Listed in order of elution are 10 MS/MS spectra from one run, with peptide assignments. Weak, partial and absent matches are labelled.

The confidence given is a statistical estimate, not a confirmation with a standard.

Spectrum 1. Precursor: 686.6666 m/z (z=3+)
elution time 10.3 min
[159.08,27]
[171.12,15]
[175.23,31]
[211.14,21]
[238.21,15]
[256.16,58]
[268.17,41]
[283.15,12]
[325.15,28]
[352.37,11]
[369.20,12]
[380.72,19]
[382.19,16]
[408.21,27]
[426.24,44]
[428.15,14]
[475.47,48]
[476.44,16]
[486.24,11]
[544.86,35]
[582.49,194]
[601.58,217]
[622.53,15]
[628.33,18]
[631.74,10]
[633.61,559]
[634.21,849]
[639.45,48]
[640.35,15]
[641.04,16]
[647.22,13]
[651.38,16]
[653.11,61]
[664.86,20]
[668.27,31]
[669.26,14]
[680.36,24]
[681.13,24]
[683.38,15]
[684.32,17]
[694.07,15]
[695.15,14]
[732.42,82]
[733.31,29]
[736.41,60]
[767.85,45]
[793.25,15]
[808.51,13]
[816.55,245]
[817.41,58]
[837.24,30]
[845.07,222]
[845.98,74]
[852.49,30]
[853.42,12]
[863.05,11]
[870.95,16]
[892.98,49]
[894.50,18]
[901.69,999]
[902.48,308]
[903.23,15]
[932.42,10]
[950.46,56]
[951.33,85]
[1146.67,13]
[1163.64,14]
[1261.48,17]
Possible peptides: unknown
Observed mass: 2056.978 Da

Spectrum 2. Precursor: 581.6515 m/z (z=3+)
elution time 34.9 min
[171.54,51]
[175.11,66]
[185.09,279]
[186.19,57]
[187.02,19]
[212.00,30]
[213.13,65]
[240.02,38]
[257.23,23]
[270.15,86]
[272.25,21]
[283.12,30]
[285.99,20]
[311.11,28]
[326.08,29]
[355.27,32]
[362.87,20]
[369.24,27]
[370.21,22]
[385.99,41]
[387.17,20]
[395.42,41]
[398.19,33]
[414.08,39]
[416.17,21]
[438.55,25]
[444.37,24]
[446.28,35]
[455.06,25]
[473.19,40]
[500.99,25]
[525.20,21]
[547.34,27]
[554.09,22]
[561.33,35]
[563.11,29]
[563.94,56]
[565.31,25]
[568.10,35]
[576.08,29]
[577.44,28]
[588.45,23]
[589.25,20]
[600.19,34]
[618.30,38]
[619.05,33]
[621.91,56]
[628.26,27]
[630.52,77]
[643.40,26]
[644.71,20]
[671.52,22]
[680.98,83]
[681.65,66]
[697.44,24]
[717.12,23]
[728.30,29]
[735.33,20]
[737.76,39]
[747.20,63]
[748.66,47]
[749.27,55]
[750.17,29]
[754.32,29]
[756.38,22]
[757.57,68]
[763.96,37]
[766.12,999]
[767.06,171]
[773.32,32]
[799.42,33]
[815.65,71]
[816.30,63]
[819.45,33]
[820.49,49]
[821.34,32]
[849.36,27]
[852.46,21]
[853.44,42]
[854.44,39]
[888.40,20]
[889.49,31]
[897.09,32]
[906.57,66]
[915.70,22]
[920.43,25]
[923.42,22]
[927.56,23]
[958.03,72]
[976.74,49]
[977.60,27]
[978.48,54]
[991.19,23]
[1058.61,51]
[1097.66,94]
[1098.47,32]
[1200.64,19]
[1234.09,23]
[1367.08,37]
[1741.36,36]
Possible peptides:
- LVGLTGTREEVDQVAR: secure, 98%
Modified residues: none; Calculated monoisotopic mass: 1741.9323 Da; Observed mass: 1741.933 Da; Stretches of unproven order: G6-E9, E10-A15
Ions assigned: 175.11 -> y1 +R; 816.30 -> y7; 630.52 -> y11(2+); 680.98 -> y12(2+) +T; 766.12 -> y14(2+) +GL; 815.65 -> y15(2+) +V; 213.13 -> b2 +LV; 270.15 -> b3 +G; 927.56 -> b9; 185.09 -> a2

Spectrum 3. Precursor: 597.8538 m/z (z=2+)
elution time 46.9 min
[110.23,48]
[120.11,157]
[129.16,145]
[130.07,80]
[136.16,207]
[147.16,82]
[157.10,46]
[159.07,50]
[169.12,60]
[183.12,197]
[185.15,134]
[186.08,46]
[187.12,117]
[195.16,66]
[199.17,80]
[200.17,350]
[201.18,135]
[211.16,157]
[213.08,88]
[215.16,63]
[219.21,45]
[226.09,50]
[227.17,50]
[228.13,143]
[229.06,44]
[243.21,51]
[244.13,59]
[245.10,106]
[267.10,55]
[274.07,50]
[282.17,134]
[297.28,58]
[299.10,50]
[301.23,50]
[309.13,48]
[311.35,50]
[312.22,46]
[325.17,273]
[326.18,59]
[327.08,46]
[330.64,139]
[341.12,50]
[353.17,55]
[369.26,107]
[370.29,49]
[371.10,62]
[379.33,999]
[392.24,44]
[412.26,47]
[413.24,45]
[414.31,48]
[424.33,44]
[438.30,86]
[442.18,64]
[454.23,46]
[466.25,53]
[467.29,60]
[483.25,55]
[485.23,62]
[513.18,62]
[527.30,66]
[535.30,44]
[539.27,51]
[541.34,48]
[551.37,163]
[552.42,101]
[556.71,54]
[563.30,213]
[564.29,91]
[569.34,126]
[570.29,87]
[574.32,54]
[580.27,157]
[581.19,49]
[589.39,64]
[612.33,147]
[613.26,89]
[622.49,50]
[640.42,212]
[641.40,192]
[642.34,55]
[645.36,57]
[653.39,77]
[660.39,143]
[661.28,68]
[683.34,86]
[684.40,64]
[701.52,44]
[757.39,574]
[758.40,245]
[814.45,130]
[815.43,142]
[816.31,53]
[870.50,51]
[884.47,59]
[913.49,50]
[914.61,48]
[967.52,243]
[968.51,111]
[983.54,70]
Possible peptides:
- NLPLPPPPPPR: probable, 95%
Modified residues: none; Calculated monoisotopic mass: 1193.6921 Da; Observed mass: 1193.693 Da; Stretches of unproven order: N1-L2, P9-R11
Ions assigned: 369.26 -> y3 +PPR; 466.25 -> y4 +P; 563.30 -> y5 +P; 282.17 -> y5(2+); 660.39 -> y6 +P; 330.64 -> y6(2+); 757.39 -> y7 +P; 379.33 -> y7(2+); 870.50 -> y8 +L; 967.52 -> y9 +P; 228.13 -> b2 +NL; 325.17 -> b3 +P; 438.30 -> b4 +L; 535.30 -> b5 +P; 157.10 -> y1-18; 211.16 -> b2-17; 200.17 -> a2; 564.29 -> y5 M+1; 661.28 -> y6 M+1; 758.40 -> y7 M+1; 968.51 -> y9 M+1

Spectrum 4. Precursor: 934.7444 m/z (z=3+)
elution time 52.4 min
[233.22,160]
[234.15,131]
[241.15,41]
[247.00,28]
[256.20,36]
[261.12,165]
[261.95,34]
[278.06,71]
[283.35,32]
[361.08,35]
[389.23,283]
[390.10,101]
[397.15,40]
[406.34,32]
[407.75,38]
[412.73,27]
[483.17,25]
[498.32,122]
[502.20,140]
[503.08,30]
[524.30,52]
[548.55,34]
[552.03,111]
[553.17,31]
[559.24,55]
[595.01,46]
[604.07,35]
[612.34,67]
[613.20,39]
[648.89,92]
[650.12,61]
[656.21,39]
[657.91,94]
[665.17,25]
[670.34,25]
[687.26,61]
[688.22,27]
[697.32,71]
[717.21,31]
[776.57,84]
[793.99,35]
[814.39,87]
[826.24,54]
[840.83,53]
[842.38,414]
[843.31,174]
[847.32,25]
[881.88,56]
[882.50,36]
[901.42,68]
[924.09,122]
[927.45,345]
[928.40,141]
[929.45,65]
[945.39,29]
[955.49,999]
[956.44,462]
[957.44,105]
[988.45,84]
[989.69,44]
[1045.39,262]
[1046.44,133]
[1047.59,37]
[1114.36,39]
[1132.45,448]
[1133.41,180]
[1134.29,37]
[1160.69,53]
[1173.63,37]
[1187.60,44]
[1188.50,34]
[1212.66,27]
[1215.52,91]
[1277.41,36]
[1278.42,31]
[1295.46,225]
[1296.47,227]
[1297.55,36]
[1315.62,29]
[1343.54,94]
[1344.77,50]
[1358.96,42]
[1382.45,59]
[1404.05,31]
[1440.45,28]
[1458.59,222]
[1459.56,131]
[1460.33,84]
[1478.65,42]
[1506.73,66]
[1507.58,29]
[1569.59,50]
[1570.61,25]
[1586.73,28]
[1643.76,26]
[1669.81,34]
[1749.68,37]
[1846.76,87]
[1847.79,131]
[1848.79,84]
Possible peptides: no peptide assigned
Observed mass: 2801.211 Da

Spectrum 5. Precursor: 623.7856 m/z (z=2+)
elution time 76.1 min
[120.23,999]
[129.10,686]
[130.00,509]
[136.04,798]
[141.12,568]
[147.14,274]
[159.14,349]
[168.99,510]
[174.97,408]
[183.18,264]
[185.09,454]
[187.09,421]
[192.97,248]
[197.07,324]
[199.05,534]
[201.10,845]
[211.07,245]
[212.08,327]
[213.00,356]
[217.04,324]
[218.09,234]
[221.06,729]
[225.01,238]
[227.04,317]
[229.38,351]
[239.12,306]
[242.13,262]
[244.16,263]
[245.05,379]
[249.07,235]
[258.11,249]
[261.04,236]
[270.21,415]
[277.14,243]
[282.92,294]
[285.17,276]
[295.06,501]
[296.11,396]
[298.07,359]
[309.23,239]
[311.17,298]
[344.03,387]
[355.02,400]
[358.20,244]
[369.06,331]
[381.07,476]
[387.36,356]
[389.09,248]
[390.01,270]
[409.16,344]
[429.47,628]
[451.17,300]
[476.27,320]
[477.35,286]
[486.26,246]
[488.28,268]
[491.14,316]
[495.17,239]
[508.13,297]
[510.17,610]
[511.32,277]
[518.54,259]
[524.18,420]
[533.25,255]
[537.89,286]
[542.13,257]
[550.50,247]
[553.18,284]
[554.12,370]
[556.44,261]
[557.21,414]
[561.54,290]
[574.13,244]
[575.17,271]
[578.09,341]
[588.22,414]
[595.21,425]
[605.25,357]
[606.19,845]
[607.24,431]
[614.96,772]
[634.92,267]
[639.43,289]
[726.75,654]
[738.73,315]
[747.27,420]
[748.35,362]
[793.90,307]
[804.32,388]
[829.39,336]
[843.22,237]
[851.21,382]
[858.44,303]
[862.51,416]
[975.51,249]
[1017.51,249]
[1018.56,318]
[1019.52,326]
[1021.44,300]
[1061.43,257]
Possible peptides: unassigned
Observed mass: 1245.557 Da

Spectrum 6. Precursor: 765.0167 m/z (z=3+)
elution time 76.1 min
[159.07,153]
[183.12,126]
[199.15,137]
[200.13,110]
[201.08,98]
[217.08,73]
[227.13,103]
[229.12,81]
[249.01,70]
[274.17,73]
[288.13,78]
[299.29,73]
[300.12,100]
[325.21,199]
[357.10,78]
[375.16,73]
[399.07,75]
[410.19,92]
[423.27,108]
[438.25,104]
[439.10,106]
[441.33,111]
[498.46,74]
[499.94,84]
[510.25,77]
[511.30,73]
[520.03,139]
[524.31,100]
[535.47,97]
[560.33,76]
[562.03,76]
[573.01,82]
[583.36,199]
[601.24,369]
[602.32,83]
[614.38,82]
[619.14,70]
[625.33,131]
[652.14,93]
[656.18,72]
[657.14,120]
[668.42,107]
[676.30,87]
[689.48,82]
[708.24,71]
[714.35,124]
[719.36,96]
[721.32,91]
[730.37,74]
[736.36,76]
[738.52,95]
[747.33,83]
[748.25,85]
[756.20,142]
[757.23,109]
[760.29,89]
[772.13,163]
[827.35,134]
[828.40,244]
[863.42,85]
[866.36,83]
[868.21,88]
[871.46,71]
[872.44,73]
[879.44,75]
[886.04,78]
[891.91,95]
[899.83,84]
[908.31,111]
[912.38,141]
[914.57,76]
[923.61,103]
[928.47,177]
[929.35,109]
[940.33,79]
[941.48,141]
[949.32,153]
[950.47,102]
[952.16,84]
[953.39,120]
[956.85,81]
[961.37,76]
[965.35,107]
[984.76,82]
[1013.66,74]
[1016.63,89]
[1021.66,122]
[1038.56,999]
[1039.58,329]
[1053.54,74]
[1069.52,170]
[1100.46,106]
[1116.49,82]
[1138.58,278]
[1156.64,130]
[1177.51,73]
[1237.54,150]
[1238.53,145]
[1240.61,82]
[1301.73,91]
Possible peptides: no confident match
Observed mass: 2292.028 Da

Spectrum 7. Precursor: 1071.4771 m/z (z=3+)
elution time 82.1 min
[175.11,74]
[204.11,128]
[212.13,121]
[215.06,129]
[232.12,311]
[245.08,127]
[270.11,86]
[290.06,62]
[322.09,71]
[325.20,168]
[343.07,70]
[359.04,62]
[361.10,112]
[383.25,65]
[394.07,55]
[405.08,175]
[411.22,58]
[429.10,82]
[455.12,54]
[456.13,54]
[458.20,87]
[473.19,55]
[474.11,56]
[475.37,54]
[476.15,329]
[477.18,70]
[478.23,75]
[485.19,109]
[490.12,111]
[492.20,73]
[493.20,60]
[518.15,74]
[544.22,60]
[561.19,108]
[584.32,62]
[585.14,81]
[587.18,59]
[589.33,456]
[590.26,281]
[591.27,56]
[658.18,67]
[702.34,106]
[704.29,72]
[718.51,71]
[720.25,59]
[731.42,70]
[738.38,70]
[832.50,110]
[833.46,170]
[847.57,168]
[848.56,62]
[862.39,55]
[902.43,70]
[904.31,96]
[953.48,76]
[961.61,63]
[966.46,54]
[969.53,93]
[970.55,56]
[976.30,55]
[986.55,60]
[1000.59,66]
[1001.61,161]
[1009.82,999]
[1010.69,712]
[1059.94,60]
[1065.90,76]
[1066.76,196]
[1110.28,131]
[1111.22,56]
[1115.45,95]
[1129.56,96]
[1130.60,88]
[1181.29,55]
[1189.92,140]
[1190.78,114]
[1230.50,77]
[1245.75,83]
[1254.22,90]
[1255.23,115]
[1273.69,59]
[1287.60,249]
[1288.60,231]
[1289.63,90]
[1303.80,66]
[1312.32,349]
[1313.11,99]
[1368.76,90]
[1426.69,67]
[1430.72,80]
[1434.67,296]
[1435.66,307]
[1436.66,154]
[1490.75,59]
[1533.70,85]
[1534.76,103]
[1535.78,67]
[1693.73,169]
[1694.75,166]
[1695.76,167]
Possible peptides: unassigned
Observed mass: 3211.409 Da

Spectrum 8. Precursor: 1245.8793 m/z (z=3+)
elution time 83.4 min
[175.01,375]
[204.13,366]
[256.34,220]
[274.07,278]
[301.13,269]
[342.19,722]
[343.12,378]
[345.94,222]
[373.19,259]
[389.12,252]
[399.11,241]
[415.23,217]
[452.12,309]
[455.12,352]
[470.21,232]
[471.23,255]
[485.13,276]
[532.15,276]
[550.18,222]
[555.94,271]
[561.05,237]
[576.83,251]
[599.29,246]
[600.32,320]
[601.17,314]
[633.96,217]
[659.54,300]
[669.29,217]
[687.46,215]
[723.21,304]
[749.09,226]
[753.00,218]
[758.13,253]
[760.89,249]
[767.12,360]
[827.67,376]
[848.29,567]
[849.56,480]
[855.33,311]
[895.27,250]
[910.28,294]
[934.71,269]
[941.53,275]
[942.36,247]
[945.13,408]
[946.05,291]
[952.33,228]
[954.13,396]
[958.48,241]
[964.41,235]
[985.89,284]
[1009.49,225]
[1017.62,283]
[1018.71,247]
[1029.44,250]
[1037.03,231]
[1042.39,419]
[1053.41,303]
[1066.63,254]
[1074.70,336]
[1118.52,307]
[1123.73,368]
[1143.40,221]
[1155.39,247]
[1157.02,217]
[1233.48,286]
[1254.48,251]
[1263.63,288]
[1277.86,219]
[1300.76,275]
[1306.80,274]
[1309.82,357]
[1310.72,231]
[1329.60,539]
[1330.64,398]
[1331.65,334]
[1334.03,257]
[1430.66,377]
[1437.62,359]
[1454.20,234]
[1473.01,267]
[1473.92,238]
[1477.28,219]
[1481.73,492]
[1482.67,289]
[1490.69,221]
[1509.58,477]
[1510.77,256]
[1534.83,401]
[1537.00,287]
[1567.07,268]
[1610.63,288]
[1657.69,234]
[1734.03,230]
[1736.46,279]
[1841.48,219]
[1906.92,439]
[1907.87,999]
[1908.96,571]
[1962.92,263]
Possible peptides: no reliable match
Observed mass: 3734.616 Da

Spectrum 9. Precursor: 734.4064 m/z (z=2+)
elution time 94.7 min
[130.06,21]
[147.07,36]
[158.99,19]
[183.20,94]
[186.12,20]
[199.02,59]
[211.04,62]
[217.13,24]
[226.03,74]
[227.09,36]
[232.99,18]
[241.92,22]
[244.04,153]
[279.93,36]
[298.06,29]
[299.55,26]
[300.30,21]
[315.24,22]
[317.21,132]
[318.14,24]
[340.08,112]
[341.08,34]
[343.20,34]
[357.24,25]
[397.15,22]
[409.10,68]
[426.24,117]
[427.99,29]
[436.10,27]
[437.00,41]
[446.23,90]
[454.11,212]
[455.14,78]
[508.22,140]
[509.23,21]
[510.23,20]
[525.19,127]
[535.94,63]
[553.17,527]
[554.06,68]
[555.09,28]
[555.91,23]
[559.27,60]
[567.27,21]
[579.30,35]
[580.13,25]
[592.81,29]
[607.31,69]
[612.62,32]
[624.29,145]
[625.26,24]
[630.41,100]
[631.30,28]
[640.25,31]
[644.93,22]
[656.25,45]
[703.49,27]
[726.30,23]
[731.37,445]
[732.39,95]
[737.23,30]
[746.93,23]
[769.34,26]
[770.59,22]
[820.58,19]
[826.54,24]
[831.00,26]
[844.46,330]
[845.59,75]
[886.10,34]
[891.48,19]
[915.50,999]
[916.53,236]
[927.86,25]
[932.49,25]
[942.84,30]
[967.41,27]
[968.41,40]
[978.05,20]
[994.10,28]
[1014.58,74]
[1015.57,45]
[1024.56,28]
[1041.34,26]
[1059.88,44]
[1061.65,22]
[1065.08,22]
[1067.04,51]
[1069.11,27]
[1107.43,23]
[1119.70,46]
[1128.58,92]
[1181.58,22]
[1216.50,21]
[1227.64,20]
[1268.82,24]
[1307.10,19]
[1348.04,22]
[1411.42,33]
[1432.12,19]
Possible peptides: no peptide assigned
Observed mass: 1466.798 Da

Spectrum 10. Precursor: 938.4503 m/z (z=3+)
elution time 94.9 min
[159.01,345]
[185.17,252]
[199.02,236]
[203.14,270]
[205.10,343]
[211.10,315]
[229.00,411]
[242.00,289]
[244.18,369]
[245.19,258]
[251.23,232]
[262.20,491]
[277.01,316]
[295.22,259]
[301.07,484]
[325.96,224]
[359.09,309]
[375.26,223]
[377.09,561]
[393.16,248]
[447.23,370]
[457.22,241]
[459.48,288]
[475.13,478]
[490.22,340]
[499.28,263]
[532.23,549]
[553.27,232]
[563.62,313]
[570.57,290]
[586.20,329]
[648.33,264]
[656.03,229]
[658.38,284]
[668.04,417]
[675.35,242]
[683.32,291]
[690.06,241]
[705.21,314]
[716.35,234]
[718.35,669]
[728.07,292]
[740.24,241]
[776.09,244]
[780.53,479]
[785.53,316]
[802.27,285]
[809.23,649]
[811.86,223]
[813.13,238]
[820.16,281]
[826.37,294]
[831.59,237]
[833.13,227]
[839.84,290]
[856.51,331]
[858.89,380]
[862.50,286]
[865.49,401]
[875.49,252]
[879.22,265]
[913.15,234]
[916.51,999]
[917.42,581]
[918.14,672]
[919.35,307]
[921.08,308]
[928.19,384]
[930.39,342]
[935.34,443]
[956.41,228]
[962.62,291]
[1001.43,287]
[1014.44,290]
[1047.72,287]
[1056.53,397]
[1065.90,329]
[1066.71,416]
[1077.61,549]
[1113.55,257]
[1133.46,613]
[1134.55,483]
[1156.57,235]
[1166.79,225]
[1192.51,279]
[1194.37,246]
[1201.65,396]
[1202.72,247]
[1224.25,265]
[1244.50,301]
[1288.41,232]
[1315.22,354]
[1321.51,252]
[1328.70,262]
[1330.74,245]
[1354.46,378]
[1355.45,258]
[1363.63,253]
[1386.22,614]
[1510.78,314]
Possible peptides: no reliable match
Observed mass: 2812.329 Da

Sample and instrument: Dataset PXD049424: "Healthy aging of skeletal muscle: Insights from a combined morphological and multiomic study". This one is from Homo sapiens. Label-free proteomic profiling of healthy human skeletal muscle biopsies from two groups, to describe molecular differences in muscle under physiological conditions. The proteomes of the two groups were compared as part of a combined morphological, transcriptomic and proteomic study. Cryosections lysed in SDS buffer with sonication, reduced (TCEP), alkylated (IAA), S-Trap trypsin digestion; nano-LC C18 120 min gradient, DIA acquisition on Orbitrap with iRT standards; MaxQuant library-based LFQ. Sample details: material: skeletal muscle biopsy; clinical group: healthy (no neuromuscular disorder); extract: whole tissue protein lysate, tryptic digest. The enzyme used for digestion was trypsin. The instrument was Orbitrap Fusion Lumos, and the fragmentation method was HCD. Fragment m/z values are accurate only to about 0.5.